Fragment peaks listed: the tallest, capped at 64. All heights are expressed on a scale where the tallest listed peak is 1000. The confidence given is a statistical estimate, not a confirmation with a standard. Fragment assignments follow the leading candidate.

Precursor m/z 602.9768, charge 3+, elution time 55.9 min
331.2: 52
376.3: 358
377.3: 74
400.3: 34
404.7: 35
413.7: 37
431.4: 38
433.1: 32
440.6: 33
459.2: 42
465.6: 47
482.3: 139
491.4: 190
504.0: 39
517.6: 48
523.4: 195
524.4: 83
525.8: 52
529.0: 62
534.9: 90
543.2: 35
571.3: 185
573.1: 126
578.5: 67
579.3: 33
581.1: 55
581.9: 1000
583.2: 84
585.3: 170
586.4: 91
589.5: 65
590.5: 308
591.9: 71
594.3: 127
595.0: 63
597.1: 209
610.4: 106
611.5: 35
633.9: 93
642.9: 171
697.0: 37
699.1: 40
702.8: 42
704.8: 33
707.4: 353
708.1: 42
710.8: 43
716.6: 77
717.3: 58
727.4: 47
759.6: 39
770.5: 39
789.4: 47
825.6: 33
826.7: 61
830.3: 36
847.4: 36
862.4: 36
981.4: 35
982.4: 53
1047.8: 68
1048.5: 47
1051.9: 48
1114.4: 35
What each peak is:
- 376.3: y1
- 707.4: b11-H2O++
- 590.5: b9-H2O++
- 597.1: precursor-H2O+++
- 523.4: y2
- 491.4: b7++
- 642.9: b10++
- 482.3: b7-H2O++
- 610.4: y3
- 633.9: b10-H2O++
- 534.9: b8++
- 524.4: y2 isotope
- 377.3: y1 isotope
- 589.5: y8++
- 981.4: b7
- 611.5: y3 isotope
- 400.3: b2-H2O
Leading candidate: (+229.16)-STPDSTYSESFK(+229.16) (firm)
Mods: a TMT 6/10/11-plex tag on the N-terminus and a TMT 6/10/11-plex tag on K12
Molecular formula: C74[13C]8H125N15[15N]2O28
Theoretical neutral mass: 1805.9089 Da
Matched intensity: 41%
Bonds covered: 6 of 11
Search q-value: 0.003
Source protein: Grainyhead-like protein 2 homolog (GRHL2, Q6ISB3)
Taxon: Homo sapiens
Order not fixed by the main ion series: S1-D4, S5-Y7

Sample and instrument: Source species: Homo sapiens. Digest: trypsin. Precursors were fragmented using CID; instrument: Orbitrap Fusion Lumos. Fragment m/z values are accurate only to about 0.5.